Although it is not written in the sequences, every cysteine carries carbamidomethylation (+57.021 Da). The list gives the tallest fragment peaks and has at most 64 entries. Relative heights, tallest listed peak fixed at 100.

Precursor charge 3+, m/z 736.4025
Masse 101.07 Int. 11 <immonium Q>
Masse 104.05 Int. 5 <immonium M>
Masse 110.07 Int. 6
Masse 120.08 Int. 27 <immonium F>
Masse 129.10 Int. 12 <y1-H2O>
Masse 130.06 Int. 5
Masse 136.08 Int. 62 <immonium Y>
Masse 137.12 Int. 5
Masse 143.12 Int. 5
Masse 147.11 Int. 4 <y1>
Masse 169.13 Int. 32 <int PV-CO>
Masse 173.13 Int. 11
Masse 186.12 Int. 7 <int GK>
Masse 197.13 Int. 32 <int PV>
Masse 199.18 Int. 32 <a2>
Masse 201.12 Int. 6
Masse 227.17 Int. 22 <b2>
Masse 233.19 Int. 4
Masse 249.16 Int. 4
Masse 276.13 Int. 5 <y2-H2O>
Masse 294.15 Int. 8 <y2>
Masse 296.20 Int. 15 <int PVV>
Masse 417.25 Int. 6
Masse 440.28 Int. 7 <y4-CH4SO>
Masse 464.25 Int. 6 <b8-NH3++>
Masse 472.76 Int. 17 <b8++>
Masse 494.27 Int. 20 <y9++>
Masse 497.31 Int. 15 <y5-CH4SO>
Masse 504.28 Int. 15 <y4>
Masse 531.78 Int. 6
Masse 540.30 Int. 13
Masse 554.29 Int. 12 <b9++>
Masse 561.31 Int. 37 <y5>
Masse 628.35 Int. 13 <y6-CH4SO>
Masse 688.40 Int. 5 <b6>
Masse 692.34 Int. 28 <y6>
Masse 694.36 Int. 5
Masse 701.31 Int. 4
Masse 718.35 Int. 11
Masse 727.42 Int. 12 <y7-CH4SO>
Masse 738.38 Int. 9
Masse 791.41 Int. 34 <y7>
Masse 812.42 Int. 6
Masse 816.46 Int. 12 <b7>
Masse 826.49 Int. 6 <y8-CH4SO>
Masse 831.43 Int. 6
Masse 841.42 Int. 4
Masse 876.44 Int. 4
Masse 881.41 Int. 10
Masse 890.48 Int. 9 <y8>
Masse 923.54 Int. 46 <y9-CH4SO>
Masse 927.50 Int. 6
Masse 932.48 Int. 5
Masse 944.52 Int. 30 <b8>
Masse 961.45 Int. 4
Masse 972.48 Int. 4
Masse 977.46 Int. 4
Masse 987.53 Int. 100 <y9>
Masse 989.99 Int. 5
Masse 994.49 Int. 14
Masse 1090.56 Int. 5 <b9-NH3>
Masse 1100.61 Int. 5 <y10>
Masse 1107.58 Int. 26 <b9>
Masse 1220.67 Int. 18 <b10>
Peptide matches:
1) ILGKEFQQYLPVVMGPLM[Oxidation]K, high, 99%
Mods: oxidation on M18
Elemental formula: C103H167N23O26S2
Calculated monoisotopic mass: 2206.1894 Da
Intensity explained: 81%
Protein match: Importin-5 (IPO5, O00410)
Organism: Homo sapiens
Neutral mass: 2206.186 Da

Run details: Taxon: Homo sapiens. Recorded for this sample: extract: whole proteome; method: triplex SILAC (light/medium/heavy), basic reversed-phase fractionation, Q Exactive; silac mix: light lenalidomide 1 uM, medium lenalidomide 10 uM, heavy DMSO; fraction: 14. Cleaved with trypsin. Fragment ions were generated by HCD.